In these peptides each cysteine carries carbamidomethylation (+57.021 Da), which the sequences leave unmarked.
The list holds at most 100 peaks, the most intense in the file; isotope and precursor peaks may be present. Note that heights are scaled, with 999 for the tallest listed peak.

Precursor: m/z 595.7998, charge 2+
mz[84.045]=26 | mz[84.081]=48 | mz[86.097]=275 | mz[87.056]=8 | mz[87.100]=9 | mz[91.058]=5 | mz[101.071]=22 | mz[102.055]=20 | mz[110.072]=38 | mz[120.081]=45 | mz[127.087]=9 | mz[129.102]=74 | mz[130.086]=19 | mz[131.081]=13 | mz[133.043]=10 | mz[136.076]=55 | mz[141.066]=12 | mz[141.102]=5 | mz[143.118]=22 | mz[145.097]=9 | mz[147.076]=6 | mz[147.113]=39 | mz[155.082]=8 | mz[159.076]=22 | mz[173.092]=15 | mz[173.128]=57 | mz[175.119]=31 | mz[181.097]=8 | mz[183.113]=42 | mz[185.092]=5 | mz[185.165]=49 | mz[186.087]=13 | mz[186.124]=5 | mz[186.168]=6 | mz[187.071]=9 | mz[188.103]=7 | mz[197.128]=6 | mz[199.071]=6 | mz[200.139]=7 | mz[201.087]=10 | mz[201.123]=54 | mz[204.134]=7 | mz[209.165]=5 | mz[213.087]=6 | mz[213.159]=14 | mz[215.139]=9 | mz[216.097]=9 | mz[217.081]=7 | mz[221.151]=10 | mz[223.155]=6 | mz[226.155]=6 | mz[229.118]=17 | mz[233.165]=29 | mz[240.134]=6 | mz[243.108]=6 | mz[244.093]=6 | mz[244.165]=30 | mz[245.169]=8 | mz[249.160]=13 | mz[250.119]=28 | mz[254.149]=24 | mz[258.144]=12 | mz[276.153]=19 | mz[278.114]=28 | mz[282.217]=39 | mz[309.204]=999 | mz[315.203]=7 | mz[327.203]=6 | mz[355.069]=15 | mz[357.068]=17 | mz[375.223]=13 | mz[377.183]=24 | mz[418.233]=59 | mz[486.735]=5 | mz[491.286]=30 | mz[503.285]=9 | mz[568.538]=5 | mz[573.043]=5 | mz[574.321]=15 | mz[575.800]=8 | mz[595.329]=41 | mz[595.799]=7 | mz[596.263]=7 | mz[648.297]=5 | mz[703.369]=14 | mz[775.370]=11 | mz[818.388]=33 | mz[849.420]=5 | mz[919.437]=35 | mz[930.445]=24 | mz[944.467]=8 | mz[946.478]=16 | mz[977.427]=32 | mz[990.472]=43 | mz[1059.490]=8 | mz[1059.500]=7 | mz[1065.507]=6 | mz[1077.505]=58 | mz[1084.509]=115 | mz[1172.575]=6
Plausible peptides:
1. ISATDEAQVQ[+0.9840]K	very strong, 98%
Modifications: deamidation on Q10; Formula: C49H83N13O21; Theoretical neutral mass: 1189.5826 Da; Precursor error: +2.0 ppm; Matched intensity: 32%; Bonds covered: 10 of 10; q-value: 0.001; Protein: Carboxypeptidase A1 (Cpa1, Q7TPZ8); Protein positions: 28-38; Measured neutral mass: 1189.585 Da
Assignments: 84.045 immonium E-H2O; 84.081 immonium K-NH3; 86.097 immonium L/I; 87.100 immonium L/I isotope; 101.071 immonium Q; 102.055 immonium E; 129.102 y1-H2O+; 130.086 y1-NH3+; 147.113 y1+; 173.128 a2+; 183.113 b2-H2O+; 201.123 b2+; 244.165 a3+; 245.169 a3+ isotope; 254.149 b3-H2O+; 258.144 y2-H2O+; 276.153 y2+; 375.223 y3+; 486.735 y9-H2O++; 503.285 y4+; 574.321 y5+; 595.799 parent++; 703.369 y6+; 818.388 y7+; 919.437 y8+; 990.472 y9+; 1059.500 y10-H2O+; 1077.505 y10+

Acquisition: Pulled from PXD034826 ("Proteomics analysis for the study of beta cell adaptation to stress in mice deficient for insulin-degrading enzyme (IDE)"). The material is from Mus musculus. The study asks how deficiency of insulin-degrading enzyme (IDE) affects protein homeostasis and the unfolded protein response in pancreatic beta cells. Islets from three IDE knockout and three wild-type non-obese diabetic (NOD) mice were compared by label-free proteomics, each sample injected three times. Experimental condition: strain: NOD; material: pancreatic islets. Proteolysis was carried out with trypsin. The experiment used timsTOF as its mass spectrometer. Fragments with a clear isotope pattern were recalculated as singly charged ions.